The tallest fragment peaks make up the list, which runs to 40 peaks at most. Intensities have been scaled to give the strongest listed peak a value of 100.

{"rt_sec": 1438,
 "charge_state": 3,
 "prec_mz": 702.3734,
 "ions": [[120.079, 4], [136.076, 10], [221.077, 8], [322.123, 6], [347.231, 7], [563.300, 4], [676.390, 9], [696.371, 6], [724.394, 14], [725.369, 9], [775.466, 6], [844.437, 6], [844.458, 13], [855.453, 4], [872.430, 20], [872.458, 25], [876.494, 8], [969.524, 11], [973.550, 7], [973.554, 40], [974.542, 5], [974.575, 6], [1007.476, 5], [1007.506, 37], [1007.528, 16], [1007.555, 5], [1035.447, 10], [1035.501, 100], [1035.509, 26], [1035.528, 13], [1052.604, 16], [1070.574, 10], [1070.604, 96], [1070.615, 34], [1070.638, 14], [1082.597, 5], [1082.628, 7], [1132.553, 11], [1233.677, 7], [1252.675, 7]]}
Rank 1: LDRPGWFYPPTVITDISK (99%)
Precursor error: -0.5 ppm | Explained intensity: 60% | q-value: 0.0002 | Measured neutral mass: 2104.098 Da | Order not fixed by the main ion series: L1-W6, T14-D15, I16-K18
Matched peaks:
347.231: y3
563.300: y5
676.390: y6
775.466: y7
876.494: y8
973.554: y9
1070.604: y10
1233.677: y11
725.369: b6
872.430: b7
1035.501: b8
1132.553: b9
1052.604: y10-18
1007.506: a8
696.371: prec-18^3+
120.079: Imm-F
136.076: Imm-Y

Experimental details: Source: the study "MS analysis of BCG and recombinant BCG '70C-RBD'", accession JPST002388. Recorded for this sample: organism: Mycobacterium bovis BCG; medium: Sauton medium; extract: SDS-PAGE gel band, in-gel trypsin digest. The peptides come from proteins digested with trypsin. The peptides were measured on TripleTOF 5600.